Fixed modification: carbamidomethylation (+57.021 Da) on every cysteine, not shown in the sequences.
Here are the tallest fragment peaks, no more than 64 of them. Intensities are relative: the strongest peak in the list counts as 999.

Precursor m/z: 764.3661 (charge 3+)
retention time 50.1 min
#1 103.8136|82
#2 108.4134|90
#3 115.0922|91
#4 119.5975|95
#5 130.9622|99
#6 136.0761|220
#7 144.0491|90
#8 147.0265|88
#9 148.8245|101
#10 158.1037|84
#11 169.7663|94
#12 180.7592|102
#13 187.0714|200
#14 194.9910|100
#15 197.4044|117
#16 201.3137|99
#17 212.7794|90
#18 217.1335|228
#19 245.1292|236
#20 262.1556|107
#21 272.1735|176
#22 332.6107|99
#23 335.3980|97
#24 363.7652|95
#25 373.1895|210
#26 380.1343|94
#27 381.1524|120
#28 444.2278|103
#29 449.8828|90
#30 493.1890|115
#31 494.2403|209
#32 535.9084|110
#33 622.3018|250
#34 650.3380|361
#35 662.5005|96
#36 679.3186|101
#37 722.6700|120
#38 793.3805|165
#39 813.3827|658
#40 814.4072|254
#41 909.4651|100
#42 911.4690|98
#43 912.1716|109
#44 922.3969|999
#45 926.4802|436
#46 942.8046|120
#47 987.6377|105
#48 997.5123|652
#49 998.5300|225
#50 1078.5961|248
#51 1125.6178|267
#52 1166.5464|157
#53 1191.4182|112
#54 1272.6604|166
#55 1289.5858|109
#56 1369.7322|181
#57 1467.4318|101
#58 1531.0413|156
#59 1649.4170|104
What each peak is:
272.17,y2 +PR
650.34,y5 +NYT
813.38,y6 +Y
926.48,y7 +L
997.51,y8 +A
1272.66,y10 +FQ
381.15,b3 +HEN
494.24,b4 +I
622.30,b5 +Q
679.32,b6 +G
922.40,b9 +GGE
1166.55,b11 +PF
909.47,y7-NH3
187.07,GE internal
217.13,PF-CO internal
245.13,PF internal
373.19,PFQ internal
444.23,PFQA internal
136.08,immonium Y
First choice: HENIQGGGEPFQALYNYTPR [0.99]
Mods: none
Molecular formula: C102H147N29O32
Theoretical neutral mass: 2290.0767 Da
Explained intensity: 54%
From protein: Sorbin and SH3 domain-containing protein 2 (SORBS2, O94875)
Position in protein: 1036-1055
Observed mass: 2290.076 Da
Order not shown by the fragments: H1-N3, G7-E9, N16-T18, P19-R20

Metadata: The sample material stems from Homo sapiens. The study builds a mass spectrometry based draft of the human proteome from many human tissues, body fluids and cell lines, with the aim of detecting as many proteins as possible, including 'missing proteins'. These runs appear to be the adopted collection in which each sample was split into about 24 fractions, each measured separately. The method of fragmentation was HCD.